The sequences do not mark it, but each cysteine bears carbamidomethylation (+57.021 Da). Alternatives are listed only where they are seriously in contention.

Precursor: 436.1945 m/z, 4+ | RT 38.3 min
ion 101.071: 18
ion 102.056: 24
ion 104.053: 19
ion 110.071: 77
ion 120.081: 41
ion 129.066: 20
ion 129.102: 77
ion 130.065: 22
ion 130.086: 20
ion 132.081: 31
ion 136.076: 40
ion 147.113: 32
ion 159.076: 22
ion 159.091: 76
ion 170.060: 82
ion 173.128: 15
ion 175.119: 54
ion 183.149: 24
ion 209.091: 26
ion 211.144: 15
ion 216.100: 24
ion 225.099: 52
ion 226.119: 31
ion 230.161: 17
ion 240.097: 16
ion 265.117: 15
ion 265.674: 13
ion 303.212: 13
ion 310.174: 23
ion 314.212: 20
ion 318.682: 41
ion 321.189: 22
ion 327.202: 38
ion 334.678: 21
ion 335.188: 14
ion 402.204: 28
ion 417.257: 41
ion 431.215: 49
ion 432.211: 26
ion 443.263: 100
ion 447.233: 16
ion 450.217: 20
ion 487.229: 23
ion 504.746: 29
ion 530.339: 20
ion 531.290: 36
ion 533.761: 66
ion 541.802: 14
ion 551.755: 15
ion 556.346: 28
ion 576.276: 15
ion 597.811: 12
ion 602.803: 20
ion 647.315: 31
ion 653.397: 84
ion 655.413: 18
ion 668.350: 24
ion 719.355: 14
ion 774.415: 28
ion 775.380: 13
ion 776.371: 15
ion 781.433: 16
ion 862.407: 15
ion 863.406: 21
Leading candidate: NSQGSEMFGDDDKRR 0.90
Modified residues: none; Elemental formula: C68H108N24O28S; Theoretical neutral mass: 1740.7486 Da; Bonds covered: 4 of 14; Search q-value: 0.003; From protein: Desmoplakin (Dsp, E9Q557); Taxon: Mus musculus; Precursor neutral mass: 1740.749 Da; Order taken from the database: N1-M7, G9-D12, K13-R14
Peak identities: y1 = 175.119; y3²⁺ = 230.161; y7²⁺ = 431.215; y8²⁺ = 504.746; immonium Q = 101.071; immonium E = 102.056; immonium M = 104.053; immonium F = 120.081
Another precursor seems to contribute: WEQSGAAEHYK (3+), giving y1 = 147.113; y2 = 310.174; y3 = 447.233; y4 = 576.276; y5 = 647.315; y8 = 862.407

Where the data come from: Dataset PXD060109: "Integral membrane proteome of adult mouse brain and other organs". The sample was prepared from Mus musculus. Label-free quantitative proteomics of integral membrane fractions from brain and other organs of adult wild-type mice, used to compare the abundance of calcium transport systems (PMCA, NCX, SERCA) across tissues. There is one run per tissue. Sample conditions: genotype: wild type; material: intestine; extract: integral membrane fraction (carbonate-extracted); time: adult. Enzyme: trypsin.